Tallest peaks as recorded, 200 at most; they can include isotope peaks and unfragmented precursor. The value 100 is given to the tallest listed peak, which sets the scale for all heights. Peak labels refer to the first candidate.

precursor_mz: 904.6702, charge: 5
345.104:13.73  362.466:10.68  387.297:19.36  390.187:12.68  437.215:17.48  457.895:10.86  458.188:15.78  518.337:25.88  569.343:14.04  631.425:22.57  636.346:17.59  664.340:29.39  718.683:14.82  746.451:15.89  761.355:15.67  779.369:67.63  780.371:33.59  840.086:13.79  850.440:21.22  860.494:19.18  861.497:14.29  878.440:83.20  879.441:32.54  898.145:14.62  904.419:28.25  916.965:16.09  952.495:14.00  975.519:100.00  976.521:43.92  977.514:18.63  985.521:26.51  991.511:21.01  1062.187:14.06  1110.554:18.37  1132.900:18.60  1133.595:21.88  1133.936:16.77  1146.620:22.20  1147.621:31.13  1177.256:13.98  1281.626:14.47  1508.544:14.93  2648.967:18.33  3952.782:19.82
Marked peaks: none made
Potential peptides: not identified

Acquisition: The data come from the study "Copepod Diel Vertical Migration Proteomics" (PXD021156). Sample origin: Pleuromamma xiphias. Proteins were subjected to digestion with trypsin. Run on Q Exactive, fragmented with HCD.